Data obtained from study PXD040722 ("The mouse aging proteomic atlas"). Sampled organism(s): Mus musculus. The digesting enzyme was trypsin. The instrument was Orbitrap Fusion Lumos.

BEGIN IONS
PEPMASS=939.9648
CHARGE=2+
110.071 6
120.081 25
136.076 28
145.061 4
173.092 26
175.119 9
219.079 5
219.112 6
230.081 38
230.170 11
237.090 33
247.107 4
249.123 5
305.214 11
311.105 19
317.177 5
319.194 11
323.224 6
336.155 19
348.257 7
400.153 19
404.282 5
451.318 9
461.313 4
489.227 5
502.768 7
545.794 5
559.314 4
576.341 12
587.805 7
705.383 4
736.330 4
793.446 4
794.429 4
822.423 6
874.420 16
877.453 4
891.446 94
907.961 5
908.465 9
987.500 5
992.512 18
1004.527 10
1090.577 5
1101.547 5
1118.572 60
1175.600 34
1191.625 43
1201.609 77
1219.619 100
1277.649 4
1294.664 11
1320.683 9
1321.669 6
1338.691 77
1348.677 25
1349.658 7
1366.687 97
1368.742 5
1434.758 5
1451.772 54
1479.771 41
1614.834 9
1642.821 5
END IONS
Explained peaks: 237.090: y2 | 400.153: y3 | 461.313: b1 | 576.341: b2 | 705.383: b3 | 891.446: b5 | 1004.527: b6 | 502.768: b6^2+ | 1118.572: b7 | 1219.619: b8 | 1366.687: b9 | 1479.771: b10 | 1642.821: b11 | 173.092: y2-CH4SO | 219.079: y2-H2O | 336.155: y3-CH4SO | 559.314: b2-NH3 | 874.420: b5-NH3 | 987.500: b6-NH3 | 1101.547: b7-NH3 | 1201.609: b8-H2O | 1348.677: b9-H2O | 1349.658: b9-NH3 | 1090.577: a7 | 1191.625: a8 | 1338.691: a9 | 1451.772: a10 | 1614.834: a11 | 907.961: parent-CH4SO^2+ | 249.123: internal TF | 311.105: internal YM(+15.99) | 120.081: imm F | 136.076: imm Y | 305.214: whole tag | 908.465: parent-CH4SO^2+ isotope
Sequence: (+304.21)-RDEADINTFIYM(+15.99)A - near certain, 99%
PTMs: a TMTpro tag on the N-terminus and oxidation on M12
Elemental formula: C76[13C]7H128N18[15N]2O27S
Calculated monoisotopic mass: 1877.9154 Da
Precursor error: -0.2 ppm
Intensity explained: 79%
Cleavages seen: 10 of 12
Taxon: Mus musculus
Neutral mass: 1877.915 Da
Order taken from the database: A4-D5, M12-A13